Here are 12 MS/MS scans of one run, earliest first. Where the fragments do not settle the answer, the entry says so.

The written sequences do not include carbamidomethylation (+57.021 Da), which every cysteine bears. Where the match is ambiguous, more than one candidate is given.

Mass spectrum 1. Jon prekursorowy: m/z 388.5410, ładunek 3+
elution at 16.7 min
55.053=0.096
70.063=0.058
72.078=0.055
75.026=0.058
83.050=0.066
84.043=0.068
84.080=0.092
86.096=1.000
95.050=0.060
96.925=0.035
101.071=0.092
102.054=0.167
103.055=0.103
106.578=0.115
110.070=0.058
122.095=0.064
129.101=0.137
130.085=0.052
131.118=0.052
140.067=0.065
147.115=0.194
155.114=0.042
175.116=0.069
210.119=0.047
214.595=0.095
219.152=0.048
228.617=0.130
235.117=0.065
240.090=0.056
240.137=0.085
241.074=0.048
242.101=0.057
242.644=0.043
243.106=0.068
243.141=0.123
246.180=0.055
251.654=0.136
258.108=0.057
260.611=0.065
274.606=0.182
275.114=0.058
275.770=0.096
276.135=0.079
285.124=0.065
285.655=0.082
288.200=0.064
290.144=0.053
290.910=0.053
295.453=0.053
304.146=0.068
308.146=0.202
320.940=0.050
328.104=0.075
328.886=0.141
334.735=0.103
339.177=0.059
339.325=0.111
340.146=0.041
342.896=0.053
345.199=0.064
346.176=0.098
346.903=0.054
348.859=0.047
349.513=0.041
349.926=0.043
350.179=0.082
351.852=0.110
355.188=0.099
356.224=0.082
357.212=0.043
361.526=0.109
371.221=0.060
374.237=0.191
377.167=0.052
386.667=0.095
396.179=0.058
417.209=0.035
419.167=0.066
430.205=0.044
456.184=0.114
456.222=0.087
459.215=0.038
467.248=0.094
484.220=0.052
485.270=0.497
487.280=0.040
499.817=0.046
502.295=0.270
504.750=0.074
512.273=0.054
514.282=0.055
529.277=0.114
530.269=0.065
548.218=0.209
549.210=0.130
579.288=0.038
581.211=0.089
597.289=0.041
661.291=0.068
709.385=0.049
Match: M[+15.9949]RDELQQVK picked at isotope +1 - highly likely
Chemical formula: C47H83N15O17S; Bonds covered: 7 of 8; Protein match: Phage-shock protein (pspA, I3R7X6); Location: 36-44; Organism: Haloferax mediterranei; Stretches of unproven order: M1-R2
Labelled peaks: 72.078 is imm(V) | 84.043 is imm(E-H2O) | 84.080 is imm(K-NH3) | 86.096 is imm(L/I) | 101.071 is imm(Q) | 102.054 is imm(E) | 129.101 is y1-H2O | 130.085 is y1-NH3 | 147.115 is y1 | 243.141 is y4-NH3++ | 246.180 is y2 | 251.654 is y4++ | 274.606 is b4++ | 304.146 is b2 | 357.212 is y3-NH3 | 374.237 is y3 | 386.667 is b6-NH3++ | 419.167 is b3 | 459.215 is b7++ | 485.270 is y4-NH3 | 502.295 is y4 | 548.218 is b4 | 661.291 is b5

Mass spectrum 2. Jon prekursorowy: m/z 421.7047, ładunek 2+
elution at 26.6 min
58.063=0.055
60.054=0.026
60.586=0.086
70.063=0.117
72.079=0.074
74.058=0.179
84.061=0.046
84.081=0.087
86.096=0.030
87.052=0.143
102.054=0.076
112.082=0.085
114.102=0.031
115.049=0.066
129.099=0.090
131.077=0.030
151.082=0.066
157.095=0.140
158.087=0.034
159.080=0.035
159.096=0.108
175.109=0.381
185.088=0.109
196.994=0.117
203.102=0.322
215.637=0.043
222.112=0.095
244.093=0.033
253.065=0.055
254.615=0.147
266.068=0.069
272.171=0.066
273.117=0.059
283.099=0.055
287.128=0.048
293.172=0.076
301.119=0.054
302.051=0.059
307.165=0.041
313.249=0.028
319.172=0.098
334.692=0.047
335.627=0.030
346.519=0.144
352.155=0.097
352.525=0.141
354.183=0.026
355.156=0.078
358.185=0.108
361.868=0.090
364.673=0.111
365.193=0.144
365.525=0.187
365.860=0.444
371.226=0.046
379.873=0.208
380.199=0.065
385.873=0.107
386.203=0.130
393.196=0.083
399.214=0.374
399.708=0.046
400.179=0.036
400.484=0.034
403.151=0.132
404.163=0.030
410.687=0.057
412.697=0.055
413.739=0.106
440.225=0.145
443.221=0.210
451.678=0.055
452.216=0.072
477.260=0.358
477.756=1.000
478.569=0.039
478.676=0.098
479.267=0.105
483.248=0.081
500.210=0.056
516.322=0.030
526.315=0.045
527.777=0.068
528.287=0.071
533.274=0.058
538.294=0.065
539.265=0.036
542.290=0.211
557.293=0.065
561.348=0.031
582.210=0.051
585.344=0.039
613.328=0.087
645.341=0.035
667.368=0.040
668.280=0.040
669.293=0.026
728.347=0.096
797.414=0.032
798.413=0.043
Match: GGDAVMHR - more likely than not
Labelled peaks: 72.079 is imm(V) | 115.049 is b2 | 273.117 is a4 | 283.099 is b4-H2O | 301.119 is b4 | 307.165 is y5++ | 364.673 is y6++ | 393.196 is y7++ | 400.179 is b5 | 412.697 is p-H2O++ | 443.221 is y3 | 542.290 is y4 | 613.328 is y5 | 668.280 is b7 | 728.347 is y6

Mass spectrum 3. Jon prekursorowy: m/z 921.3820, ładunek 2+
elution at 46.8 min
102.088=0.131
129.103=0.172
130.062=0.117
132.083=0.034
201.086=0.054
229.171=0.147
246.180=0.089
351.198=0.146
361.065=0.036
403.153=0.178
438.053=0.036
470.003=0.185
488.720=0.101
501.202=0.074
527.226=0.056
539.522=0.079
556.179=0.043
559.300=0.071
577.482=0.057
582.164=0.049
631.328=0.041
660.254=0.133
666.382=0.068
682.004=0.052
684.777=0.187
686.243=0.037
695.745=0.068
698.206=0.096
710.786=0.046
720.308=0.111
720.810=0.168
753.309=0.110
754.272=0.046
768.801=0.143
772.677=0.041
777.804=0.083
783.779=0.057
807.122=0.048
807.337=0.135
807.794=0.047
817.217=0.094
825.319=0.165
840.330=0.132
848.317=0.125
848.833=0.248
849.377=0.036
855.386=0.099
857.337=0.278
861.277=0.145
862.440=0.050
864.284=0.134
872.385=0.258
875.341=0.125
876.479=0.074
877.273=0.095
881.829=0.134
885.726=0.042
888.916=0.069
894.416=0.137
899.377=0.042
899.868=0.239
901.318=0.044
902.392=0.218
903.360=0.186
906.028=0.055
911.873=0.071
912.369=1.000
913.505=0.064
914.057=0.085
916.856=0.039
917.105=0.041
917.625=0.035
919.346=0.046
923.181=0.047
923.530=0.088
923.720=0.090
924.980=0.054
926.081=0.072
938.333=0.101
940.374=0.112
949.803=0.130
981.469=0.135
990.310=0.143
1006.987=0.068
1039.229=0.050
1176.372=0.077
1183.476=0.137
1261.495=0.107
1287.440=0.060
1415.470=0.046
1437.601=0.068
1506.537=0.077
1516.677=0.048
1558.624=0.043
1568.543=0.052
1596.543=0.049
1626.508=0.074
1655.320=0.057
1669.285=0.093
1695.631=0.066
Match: unidentified

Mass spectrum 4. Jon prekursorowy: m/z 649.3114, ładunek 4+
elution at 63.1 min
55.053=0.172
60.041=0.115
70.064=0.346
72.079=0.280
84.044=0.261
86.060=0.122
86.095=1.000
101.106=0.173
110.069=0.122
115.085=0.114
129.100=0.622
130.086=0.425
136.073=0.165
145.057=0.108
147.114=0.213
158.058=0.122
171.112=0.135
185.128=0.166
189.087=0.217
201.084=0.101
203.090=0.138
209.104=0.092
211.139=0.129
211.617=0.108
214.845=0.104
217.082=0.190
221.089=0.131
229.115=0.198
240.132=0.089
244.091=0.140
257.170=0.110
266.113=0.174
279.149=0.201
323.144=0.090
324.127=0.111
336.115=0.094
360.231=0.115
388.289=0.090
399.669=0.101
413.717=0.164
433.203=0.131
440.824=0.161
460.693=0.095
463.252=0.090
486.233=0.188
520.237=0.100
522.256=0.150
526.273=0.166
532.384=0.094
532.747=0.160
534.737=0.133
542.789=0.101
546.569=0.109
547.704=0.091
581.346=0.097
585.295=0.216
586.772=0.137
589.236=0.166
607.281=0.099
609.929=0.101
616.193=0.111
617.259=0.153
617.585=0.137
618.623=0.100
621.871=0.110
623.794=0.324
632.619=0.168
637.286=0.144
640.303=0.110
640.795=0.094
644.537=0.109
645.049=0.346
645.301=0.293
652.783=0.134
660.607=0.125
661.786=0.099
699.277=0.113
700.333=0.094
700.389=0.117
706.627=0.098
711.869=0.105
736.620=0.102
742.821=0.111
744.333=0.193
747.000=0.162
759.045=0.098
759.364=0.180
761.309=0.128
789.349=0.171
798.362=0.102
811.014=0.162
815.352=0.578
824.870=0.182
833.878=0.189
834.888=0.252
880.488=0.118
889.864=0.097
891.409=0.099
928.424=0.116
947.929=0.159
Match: AREEVDDIAEQVEPDDEDLLKK, carrying a potassium ion in place of a proton (+37.956 Da) at an undetermined site - about even
Labelled peaks: 70.064 is imm(P) | 72.079 is imm(V) | 84.044 is imm(E-H2O) | 86.095 is imm(L/I) | 101.106 is imm(K) | 129.100 is y1-H2O | 130.086 is y1-NH3 | 147.114 is y1 | 388.289 is y3 | 399.669 is b7-NH3++ | 486.233 is b4 | 585.295 is b5 | 645.049 is p-NH3++++ | 645.301 is p-NH3++++ 13C | 700.333 is b6 | 789.349 is y13-H2O++ | 798.362 is y13++ | 815.352 is b7 | 824.870 is y14-H2O++ | 833.878 is y14++ | 928.424 is b8 | 947.929 is y16++

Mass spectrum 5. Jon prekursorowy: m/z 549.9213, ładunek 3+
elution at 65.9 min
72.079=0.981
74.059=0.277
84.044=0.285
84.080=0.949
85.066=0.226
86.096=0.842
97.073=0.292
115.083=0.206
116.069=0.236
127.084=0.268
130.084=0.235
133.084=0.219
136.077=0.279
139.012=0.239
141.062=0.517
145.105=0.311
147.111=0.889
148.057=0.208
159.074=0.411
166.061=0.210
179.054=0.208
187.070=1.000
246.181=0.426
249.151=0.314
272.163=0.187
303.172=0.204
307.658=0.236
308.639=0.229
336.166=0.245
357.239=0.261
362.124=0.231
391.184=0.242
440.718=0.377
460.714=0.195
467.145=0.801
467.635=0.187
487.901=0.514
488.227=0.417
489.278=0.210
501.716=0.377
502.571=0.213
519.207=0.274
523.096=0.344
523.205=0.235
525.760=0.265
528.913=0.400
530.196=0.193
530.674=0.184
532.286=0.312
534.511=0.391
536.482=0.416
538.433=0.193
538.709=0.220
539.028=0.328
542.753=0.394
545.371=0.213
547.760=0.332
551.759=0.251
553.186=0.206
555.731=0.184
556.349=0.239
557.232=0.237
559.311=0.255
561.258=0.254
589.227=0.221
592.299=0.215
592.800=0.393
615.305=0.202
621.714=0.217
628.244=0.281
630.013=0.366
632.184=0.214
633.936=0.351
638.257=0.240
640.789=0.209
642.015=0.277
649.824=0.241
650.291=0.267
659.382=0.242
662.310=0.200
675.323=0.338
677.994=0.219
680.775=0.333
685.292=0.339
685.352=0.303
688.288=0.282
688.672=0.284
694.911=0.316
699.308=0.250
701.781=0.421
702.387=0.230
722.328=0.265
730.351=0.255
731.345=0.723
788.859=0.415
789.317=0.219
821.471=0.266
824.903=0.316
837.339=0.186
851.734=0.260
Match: ADYDVESDVATVVVK with a calcium ion in place of two protons (+37.947 Da); the site is not settled - highly likely
Protein match: Lipoprotein (HFX_0491, I3R1W2); Location: 96-110; Organism: Haloferax mediterranei
Labelled peaks: 72.079 is imm(V) | 74.059 is y1++ | 84.080 is imm(K-NH3) | 115.083 is y2-NH3++ | 130.084 is y1-NH3 | 136.077 is imm(Y) | 147.111 is y1 | 159.074 is a2 | 187.070 is b2 | 246.181 is y2 | 272.163 is int. VAT | 487.901 is y13+++ | 545.371 is y5 | 592.299 is y11++ | 649.824 is y12++ | 722.328 is y13-H2O++ | 731.345 is y13++ | 788.859 is y14++

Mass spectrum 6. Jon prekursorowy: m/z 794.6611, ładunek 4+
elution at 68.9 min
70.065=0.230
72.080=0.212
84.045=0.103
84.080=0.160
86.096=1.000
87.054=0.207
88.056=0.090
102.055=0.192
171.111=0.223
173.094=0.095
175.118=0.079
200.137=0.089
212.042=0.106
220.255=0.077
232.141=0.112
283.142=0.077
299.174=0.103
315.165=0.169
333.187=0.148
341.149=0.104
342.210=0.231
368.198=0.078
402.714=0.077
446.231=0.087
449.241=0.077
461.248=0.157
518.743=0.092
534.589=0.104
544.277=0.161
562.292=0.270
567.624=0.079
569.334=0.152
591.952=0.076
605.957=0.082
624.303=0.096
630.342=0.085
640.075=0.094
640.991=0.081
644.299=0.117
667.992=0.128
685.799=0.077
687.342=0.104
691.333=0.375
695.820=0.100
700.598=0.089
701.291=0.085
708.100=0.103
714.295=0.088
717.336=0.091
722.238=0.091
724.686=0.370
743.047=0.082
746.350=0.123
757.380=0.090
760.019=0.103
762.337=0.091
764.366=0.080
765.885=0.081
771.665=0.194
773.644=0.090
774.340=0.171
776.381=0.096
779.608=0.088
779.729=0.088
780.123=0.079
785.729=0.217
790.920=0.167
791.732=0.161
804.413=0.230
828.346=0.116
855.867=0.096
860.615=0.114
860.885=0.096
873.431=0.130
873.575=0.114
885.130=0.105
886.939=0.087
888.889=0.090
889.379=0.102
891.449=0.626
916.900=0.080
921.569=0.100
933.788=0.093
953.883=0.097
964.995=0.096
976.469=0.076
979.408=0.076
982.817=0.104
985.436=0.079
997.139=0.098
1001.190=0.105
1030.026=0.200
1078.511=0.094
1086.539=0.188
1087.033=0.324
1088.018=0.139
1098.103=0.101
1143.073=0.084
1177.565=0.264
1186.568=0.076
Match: AVK[+43.0058]QVTVEAHDGSHVVDLENISLETQTGR - highly likely
Chemical formula: C133H219N41O49; Precursor mass error: +7.8 ppm; Bonds covered: 15 of 28; Stretches of unproven order: A1-V2, Q4-V5, T6-V16, E19-N20
Labelled peaks: 72.080 is imm(V) | 84.045 is imm(E-H2O) | 86.096 is imm(L/I) | 87.054 is imm(N) | 102.055 is imm(E) | 171.111 is b2 | 175.118 is y1 | 232.141 is y2 | 315.165 is int. NIS | 333.187 is y3 | 342.210 is b3 | 402.714 is y7++ | 446.231 is y8++ | 461.248 is y4 | 544.277 is y5-H2O | 562.292 is y5 | 567.624 is b16+++ | 569.334 is b5 | 605.957 is b17+++ | 624.303 is y11++ | 691.333 is y6 | 724.686 is b20+++ | 804.413 is y7 | 873.431 is y8-H2O | 891.449 is y8 | 964.995 is b18++ | 1086.539 is b20++ | 1087.033 is b20++ 13C | 1143.073 is b21++ | 1177.565 is b22-H2O++ | 1186.568 is b22++

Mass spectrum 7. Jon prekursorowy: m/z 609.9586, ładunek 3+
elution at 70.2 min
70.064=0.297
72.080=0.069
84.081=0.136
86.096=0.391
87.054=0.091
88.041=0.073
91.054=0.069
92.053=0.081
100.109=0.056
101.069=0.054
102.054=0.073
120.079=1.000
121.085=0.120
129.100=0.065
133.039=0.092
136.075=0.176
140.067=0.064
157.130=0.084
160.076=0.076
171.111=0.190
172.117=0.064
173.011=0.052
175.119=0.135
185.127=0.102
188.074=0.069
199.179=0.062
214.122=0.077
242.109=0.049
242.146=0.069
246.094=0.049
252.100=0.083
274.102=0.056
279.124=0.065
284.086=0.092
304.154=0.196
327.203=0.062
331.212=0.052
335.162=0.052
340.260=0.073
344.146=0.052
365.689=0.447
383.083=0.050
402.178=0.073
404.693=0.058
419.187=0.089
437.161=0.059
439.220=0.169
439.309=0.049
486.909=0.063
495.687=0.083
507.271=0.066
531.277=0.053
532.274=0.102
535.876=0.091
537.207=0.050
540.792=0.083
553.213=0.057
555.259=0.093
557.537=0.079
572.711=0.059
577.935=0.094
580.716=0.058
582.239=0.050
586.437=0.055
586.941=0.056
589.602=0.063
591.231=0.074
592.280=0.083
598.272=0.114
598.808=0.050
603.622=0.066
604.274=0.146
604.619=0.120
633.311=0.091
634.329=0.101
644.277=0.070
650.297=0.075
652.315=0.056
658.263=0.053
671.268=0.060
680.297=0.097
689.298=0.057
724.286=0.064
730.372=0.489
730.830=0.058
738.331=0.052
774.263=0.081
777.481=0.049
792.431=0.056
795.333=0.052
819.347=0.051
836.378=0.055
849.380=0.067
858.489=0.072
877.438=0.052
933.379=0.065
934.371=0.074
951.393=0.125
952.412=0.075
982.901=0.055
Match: YTGDK[+43.0058]DLDFPTLDER - about even or [+43.0058]-YTGDKDLDFPTLDER - less likely
The site of the modification is ambiguous.
Labelled peaks for the leading candidate: 70.064 is imm(P) | 86.096 is imm(L/I) | 102.054 is imm(E) | 120.079 is imm(F) | 136.075 is imm(Y) | 175.119 is y1 | 274.102 is int. TGD | 344.146 is int. DLD | 365.689 is y6++ | 419.187 is y3 | 437.161 is b4 | 439.220 is y7++ | 532.274 is y4 | 591.231 is b5-NH3 | 598.272 is b10++ | 604.274 is p-NH3+++ | 633.311 is y5 | 730.372 is y6 | 819.347 is b7-NH3 | 836.378 is b7 | 877.438 is y7 | 933.379 is b8-H2O | 934.371 is b8-NH3 | 951.393 is b8

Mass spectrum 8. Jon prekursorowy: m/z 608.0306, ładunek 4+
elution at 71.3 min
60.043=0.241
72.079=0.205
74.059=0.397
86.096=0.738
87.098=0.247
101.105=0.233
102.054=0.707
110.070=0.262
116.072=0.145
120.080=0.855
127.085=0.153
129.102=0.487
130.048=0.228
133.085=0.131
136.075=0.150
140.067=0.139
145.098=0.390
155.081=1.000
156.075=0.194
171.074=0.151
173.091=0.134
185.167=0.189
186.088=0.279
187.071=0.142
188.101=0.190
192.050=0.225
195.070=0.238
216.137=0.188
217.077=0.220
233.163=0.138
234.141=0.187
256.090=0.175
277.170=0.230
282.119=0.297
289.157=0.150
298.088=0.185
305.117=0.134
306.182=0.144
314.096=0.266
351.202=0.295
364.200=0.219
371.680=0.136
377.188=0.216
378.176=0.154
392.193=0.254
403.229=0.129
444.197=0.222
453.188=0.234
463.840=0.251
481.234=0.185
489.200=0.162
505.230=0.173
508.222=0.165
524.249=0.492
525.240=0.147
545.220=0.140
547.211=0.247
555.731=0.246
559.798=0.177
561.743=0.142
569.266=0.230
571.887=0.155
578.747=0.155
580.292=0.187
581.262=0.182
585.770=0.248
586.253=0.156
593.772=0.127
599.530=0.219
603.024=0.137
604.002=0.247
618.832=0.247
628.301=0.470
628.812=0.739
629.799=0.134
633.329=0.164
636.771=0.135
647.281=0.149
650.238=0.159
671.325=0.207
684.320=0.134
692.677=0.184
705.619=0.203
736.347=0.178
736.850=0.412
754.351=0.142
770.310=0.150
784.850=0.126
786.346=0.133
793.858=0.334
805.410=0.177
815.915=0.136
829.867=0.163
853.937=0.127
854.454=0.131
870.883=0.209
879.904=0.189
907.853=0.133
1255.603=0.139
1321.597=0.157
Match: [+43.0058]-HTIEFTADSEPGIYLMHCHK - about even
Labelled peaks: 74.059 is y1++ | 86.096 is imm(L/I) | 102.054 is imm(E) | 110.070 is imm(H) | 120.080 is imm(F) | 129.102 is y1-H2O | 136.075 is imm(Y) | 282.119 is b2 | 377.188 is b3-H2O | 444.197 is y3 | 524.249 is b4 | 578.747 is b10-H2O++ | 581.262 is y4 | 628.301 is y10++ | 671.325 is b5 | 684.320 is y11-NH3++ | 736.347 is y12++ | 754.351 is b6-H2O | 784.850 is y13-H2O++ | 793.858 is y13++ | 870.883 is y15-H2O++ | 879.904 is y15++ | 1255.603 is y10

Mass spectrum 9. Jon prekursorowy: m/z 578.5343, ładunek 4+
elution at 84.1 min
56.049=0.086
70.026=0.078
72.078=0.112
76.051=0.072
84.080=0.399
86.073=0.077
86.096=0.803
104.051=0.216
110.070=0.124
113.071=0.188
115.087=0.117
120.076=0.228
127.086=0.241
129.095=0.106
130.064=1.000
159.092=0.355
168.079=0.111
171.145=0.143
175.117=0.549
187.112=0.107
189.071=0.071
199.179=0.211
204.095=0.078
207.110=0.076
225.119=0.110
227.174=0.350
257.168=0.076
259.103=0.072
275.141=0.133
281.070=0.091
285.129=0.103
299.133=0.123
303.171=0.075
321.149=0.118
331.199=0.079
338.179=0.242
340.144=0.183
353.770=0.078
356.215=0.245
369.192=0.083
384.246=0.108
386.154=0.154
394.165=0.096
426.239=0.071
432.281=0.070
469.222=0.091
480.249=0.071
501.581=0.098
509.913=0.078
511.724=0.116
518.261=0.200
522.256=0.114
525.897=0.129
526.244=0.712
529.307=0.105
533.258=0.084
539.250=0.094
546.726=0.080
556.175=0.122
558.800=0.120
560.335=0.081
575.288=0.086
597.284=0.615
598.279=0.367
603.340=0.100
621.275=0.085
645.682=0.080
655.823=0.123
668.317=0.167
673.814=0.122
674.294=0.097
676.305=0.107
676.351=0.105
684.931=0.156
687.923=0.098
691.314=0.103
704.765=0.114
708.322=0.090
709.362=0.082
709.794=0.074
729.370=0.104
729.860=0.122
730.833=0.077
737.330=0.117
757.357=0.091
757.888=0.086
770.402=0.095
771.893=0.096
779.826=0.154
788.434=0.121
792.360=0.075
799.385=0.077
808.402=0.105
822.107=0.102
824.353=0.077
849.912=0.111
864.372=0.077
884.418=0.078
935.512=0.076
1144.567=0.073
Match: LIEGK[+43.0058]AAFFHQGDWAAGMYR - less likely
Labelled peaks: 86.096 is imm(L/I) | 104.051 is imm(M) | 110.070 is imm(H) | 159.092 is imm(W) | 175.117 is y1 | 199.179 is a2 | 227.174 is b2 | 321.149 is y2-NH3 | 338.179 is y2 | 356.215 is b3 | 469.222 is y3 | 526.244 is y4 | 597.284 is y5 | 668.317 is y6 | 729.370 is b13++ | 884.418 is b16-H2O++

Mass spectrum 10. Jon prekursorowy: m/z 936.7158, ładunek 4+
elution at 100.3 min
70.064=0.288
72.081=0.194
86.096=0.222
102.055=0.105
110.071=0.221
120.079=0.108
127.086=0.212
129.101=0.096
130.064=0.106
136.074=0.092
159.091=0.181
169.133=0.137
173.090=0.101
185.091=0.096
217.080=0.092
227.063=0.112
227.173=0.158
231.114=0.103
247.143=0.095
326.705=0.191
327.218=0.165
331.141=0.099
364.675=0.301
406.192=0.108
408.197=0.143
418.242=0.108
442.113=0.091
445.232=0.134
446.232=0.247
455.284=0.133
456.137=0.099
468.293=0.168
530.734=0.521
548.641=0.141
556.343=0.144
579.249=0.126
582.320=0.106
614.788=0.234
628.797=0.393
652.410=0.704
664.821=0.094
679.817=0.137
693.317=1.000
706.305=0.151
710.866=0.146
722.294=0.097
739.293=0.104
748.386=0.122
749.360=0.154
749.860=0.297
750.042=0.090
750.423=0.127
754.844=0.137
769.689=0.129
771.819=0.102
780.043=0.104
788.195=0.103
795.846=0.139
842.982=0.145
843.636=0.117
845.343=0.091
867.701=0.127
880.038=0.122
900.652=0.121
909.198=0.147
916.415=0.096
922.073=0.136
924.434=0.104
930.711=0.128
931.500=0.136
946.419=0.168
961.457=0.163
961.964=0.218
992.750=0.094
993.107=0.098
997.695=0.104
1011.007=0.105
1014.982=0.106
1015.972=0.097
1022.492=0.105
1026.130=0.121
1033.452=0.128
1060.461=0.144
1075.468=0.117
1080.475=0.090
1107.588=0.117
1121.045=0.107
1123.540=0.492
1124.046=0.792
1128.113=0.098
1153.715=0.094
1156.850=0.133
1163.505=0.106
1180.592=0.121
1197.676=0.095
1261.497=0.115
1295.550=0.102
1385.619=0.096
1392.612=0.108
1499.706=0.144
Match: unidentified

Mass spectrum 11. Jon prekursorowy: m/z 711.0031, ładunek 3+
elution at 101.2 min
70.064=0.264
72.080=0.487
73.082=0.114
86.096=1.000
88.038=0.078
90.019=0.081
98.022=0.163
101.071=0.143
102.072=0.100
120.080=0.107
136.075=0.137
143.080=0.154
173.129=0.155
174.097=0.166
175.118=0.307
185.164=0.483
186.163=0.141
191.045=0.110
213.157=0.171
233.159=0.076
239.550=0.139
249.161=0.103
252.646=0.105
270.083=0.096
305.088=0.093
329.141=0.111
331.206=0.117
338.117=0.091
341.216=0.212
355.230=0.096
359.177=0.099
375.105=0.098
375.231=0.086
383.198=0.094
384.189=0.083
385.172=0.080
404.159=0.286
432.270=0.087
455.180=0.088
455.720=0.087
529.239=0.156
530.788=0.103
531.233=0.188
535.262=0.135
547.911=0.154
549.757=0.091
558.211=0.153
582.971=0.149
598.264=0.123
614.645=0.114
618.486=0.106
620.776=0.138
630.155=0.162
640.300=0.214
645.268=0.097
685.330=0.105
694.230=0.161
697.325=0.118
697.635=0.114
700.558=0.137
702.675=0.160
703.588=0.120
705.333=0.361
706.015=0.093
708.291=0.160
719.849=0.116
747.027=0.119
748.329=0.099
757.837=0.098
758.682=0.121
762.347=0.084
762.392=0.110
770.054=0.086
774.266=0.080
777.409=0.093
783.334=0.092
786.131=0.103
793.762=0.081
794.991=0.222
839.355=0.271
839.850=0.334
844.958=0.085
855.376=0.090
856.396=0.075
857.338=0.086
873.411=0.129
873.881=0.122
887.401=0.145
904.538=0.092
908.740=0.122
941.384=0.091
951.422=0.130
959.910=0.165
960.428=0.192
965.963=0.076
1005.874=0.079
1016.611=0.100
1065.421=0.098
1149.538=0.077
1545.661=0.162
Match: VIQIPGFDFANEQVWSSR with a calcium ion in place of two protons (+37.947 Da); the site is not settled - about even
Labelled peaks: 70.064 is imm(P) | 72.080 is imm(V) | 86.096 is imm(L/I) | 101.071 is imm(Q) | 120.080 is imm(F) | 175.118 is y1 | 185.164 is a2 | 213.157 is b2 | 341.216 is b3 | 355.230 is int. IQI | 535.262 is y4 | 705.333 is p-NH3+++ | 762.392 is y6 | 839.355 is y14++ | 839.850 is y14++ 13C | 873.411 is y7-H2O | 951.422 is y16-NH3++ | 959.910 is y16++

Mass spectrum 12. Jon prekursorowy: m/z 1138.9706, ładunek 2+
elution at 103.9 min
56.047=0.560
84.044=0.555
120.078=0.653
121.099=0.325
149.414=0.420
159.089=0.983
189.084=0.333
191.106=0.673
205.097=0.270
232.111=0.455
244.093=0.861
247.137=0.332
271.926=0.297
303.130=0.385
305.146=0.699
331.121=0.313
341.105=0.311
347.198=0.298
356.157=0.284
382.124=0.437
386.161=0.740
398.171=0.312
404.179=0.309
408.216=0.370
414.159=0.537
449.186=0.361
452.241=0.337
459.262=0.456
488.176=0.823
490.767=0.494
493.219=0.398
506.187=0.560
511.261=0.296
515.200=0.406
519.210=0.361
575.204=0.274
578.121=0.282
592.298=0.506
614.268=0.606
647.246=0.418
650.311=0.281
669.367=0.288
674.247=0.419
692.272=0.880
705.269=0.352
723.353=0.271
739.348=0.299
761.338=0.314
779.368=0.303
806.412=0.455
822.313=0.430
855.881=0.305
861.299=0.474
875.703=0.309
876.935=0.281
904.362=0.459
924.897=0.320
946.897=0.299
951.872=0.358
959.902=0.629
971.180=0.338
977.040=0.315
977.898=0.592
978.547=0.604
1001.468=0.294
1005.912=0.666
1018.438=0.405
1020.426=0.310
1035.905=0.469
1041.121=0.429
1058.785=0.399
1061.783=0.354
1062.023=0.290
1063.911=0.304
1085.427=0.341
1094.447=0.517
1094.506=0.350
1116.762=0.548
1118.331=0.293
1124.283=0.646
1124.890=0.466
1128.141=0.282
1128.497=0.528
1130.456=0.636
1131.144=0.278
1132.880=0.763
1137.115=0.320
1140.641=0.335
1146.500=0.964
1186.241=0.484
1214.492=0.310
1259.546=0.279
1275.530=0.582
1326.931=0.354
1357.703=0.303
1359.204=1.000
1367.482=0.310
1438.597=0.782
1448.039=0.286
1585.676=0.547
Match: ENDFWFYEGAEQFVTSNTA plus a sodium ion in place of a proton (+21.982 Da), site not determined - highly likely
Protein match: Uncharacterized protein (HFX_2807, I3R8C0); Location: 88-106; Organism: Haloferax mediterranei
Labelled peaks: 84.044 is imm(E-H2O) | 120.078 is imm(F) | 159.089 is imm(W) | 191.106 is y2 | 244.093 is b2 | 303.130 is int. TSN | 305.146 is y3 | 331.121 is a3 | 341.105 is b3-H2O | 404.179 is int. TSNT | 488.176 is b4-H2O | 493.219 is y5 | 506.187 is b4 | 592.298 is y6 | 674.247 is b5-H2O | 692.272 is b5 | 739.348 is y7 | 822.313 is b6-NH3 | 1018.438 is y9 | 1128.497 is y11-H2O | 1130.456 is p-NH3++ | 1146.500 is y11 | 1275.530 is y12 | 1438.597 is y13 | 1585.676 is y14

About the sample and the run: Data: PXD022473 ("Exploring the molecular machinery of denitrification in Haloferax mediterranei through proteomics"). Origin (species): Haloferax mediterranei ATCC 33500. Experimental condition: strain: R-4 (ATCC 33500); material: membrane fraction (detergent micelles); genotype: wild type; treatment: anaerobic with 50 mM nitrate (denitrifying); time: 6 days anaerobic incubation; medium: 20% salt water with 0.5% yeast extract; extract: Triton X-100 solubilised membrane proteins; method: reversed-phase peptide LC, positive ESI QTOF, Auto MS/MS. Proteolytic enzyme: trypsin. Fragmentation was done with CID.